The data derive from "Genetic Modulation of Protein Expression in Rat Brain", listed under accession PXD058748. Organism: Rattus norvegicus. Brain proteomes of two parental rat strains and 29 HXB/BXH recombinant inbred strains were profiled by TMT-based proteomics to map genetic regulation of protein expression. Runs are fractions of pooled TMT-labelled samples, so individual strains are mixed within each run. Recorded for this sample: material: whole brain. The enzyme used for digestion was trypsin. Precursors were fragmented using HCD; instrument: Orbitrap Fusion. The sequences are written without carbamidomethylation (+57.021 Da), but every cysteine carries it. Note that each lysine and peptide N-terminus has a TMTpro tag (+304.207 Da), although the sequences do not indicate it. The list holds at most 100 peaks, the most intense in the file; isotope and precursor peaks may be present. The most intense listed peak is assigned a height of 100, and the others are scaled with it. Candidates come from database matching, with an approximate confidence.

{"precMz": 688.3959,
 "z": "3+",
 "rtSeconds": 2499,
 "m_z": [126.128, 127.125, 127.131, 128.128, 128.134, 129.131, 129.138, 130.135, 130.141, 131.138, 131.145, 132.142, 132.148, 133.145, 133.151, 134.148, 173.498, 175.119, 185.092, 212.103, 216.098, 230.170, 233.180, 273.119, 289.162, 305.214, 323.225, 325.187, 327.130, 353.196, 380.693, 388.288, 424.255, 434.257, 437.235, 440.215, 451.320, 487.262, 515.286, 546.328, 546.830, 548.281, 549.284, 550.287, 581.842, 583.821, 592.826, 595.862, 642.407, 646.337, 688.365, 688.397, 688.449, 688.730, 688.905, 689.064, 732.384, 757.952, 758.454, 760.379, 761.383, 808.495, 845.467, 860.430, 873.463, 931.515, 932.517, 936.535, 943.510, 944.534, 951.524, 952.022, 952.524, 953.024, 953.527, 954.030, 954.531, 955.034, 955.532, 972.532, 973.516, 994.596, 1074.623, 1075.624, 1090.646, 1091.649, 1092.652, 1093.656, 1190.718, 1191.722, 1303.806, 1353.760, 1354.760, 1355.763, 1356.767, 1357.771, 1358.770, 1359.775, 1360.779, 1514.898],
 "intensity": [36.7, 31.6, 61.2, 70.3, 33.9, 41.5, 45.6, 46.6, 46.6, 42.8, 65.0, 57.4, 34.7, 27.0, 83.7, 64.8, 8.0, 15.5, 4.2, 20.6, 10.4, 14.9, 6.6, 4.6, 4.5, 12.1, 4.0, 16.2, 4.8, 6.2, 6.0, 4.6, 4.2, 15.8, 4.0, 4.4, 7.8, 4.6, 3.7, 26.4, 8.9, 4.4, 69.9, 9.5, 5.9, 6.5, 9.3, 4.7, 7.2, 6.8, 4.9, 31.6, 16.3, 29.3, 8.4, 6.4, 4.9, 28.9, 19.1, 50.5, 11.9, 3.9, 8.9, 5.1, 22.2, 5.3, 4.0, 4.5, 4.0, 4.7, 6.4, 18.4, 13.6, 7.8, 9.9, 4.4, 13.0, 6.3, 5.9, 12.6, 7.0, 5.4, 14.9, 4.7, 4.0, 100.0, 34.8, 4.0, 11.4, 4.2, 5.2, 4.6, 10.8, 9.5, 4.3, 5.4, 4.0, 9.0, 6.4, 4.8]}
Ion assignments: 126.128 -> reporter ion; 127.125 -> reporter ion; 127.131 -> reporter ion; 128.128 -> reporter ion; 128.134 -> reporter ion; 129.131 -> reporter ion; 129.138 -> reporter ion; 130.135 -> reporter ion; 130.141 -> reporter ion; 131.138 -> reporter ion; 131.145 -> reporter ion; 132.142 -> reporter ion; 132.148 -> reporter ion; 133.145 -> reporter ion; 133.151 -> reporter ion; 134.148 -> reporter ion; 175.119 -> y1; 185.092 -> int PS; 212.103 -> int PN; 305.214 -> intact tag; 325.187 -> int PNL; 327.130 -> int DPN; 424.255 -> int PNLV; 434.257 -> b1; 440.215 -> int DPNL; 546.328 -> y7++; 546.830 -> y7++ isotope; 549.284 -> b2; 550.287 -> b2 isotope; 595.862 -> y8++; 646.337 -> b3; 688.397 -> precursor+++; 688.730 -> precursor+++ isotope; 689.064 -> precursor+++ 2nd isotope; 732.384 -> a4; 757.952 -> y11++; 758.454 -> y11++ isotope; 760.379 -> b4; 761.383 -> b4 isotope; 808.495 -> y4; 845.467 -> a5; 873.463 -> b5; 944.534 -> a6; 972.532 -> b6; 994.596 -> y6; 1074.623 -> y7-NH3; 1075.624 -> y7-NH3 isotope; 1091.649 -> y7; 1092.652 -> y7 isotope; 1093.656 -> y7 2nd isotope; 1190.718 -> y8; 1191.722 -> y8 isotope; 1303.806 -> y9; 1514.898 -> y11
Possible sequences:
1) EDPNLVPSVSNKR | high, 99%
Modified residues: only the fixed ones | Formula: C77[13C]14H153N21[15N]4O28 | Calculated monoisotopic mass: 2062.1668 Da | Error: -0.4 ppm | Intensity explained: 81% | Protein: Cytochrome c oxidase subunit 5B, mitochondrial (Cox5b, P12075) | Location: 75-87 | Observed mass: 2062.166 Da | Order not shown by the fragments: S8-V9, S10-K12